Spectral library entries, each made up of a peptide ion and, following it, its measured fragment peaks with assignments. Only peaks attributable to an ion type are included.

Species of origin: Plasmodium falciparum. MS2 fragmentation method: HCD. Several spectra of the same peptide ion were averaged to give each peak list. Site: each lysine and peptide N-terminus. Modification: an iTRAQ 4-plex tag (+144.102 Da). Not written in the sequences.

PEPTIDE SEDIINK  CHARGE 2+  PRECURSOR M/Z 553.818
145.109   37 (intact tag)
204.147   7 (a1)
232.141   12 (b1)
291.216   63 (y1)
333.190   5 (a2)
361.185   10 (b2)
388.232   15 (y2-NH3)
405.259   64 (y2)
476.212   100 (b3)
518.344   40 (y3)
544.812   18 (precursor-H2O^2)
561.302   4 (a4)
589.296   37 (b4)
631.428   37 (y4)
702.380   16 (b5)
746.456   15 (y5)
816.422   6 (b6)
875.500   13 (y6)
Certainty: high, 99%

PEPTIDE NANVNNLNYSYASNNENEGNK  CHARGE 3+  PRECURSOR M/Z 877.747
136.076   100 (immonium Y)
145.109   28 (intact tag)
184.073   17 (SN-H2O internal)
202.083   12 (SN internal)
228.135   21 (NL internal)
229.094   39 (NN internal)
259.154   25 (b1)
291.216   70 (y1)
405.260   28 (y2)
444.235   37 (b3)
462.282   47 (y3)
543.304   45 (b4)
573.317   15 (y4-H2O)
591.326   18 (y4)
657.347   29 (b5)
705.369   25 (y5)
771.391   68 (b6)
884.479   31 (b7)
948.461   14 (y7)
981.492   13 (b8-NH3)
998.520   33 (b8)
1062.502   14 (y8)
1132.506   13 (y9-NH3)
1149.532   24 (y9)
1220.570   14 (y10)
Certainty: high, 99%

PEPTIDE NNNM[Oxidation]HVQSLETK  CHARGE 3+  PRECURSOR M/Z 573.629
110.072   80 (immonium H)
145.108   38 (intact tag)
228.135   14 (VQ internal)
259.153   15 (b1)
291.216   100 (y1)
386.172   48 (b5^2)
392.264   52 (y2)
435.707   15 (b6^2)
487.238   21 (b3)
499.735   9 (b7^2)
500.236   10 (b7^2 13C)
503.297   17 (y3-H2O)
521.308   33 (y3)
543.253   12 (b8^2)
552.300   27 (precursor-CH4SO^3)
552.633   47 (precursor-CH4SO^3 13C)
570.277   29 (b4-CH4SO)
634.275   24 (b4)
634.393   11 (y4)
707.338   12 (b5-CH4SO)
721.424   50 (y5)
771.334   24 (b5)
832.459   25 (y6-NH3)
849.484   32 (y6)
948.558   10 (y7)
Certainty: high, 99%